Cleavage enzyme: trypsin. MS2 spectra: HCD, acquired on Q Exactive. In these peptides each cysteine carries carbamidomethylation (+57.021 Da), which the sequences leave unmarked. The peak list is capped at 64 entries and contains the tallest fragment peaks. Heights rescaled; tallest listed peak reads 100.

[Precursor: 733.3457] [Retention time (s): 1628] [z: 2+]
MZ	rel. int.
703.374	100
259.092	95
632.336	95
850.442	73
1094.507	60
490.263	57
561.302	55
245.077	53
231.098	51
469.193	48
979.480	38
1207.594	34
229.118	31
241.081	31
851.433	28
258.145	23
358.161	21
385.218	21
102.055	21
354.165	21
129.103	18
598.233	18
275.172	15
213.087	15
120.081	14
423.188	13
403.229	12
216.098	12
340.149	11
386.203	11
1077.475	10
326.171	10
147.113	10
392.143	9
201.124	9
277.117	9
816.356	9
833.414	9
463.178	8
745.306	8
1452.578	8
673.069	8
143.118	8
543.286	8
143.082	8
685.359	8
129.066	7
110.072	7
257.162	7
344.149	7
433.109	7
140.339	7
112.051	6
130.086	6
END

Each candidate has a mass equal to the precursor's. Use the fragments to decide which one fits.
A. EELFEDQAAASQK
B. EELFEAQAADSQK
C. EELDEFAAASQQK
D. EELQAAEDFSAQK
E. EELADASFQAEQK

Answer: C

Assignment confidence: confident
Peak labels:
a1	102.055
immonium F	120.081
y1-H2O	129.103
y1-NH3	130.086
internal-AA	143.082
y1	147.113
internal-LD-CO	201.124
internal-SQ	216.098
internal-LD	229.118
a2	231.098
b2-H2O	241.081
internal-DE	245.077
y2-H2O	257.162
y2-NH3	258.145
b2	259.092
y2	275.172
internal-EF	277.117
internal-ELD-H2O	340.149
b3-H2O	354.165
internal-ELD	358.161
y3-H2O	385.218
y3-NH3	386.203
internal-DEF	392.143
y3	403.229
b4-H2O	469.193
y4	490.263
y5-H2O	543.286
y5	561.302
b5-H2O	598.233
y6	632.336
y7-H2O	685.359
y7	703.374
b6-H2O	745.306
y8-NH3	833.414
y8	850.442
y9	979.480
y10-NH3	1077.475
y10	1094.507
y11	1207.594